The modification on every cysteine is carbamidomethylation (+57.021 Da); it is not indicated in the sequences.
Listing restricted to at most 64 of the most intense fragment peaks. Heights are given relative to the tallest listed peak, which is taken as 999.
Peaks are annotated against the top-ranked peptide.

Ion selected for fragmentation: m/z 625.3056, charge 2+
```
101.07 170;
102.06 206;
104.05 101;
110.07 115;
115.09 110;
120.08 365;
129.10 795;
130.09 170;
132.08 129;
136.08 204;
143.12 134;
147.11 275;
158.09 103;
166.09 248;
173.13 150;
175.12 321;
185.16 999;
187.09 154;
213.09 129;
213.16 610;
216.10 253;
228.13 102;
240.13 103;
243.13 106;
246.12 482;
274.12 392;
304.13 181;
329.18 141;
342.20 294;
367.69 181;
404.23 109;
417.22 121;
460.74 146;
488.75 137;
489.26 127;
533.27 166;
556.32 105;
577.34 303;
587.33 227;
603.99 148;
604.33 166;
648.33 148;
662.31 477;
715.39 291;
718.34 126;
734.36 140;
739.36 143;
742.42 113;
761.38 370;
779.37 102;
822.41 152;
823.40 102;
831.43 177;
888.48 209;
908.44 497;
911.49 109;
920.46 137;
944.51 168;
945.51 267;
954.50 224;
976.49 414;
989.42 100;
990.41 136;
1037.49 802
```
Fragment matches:
147.11  y1 +K
976.49  y8
488.75  y8^2
274.12  b2 +SW
990.41  b8
129.10  y1-18
130.09  y1-17
246.12  a2
110.07  H immonium
120.08  F immonium
136.08  Y immonium
Peptide call: SWFDHPGYIK
Conf.: fairly confident
Mods: none | Calculated monoisotopic mass: 1248.5928 Da | Share of listed intensity explained: 23% | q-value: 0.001 | Order not fixed by the main ion series: S1-W2, F3-Y8
Likely co-fragmented peptide: VIEFVEEAASR (2+), giving y1 175.12, b2 213.16, b3 342.20, y4 404.23, y5 533.27, y6 662.31, y7 761.38, y9 1037.49

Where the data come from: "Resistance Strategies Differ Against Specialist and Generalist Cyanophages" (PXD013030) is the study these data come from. Sample details: organism: Synechococcus; treatment: cyanophage infection. Cleavage enzyme: trypsin. Acquisition details: instrument Q Exactive, fragmentation HCD.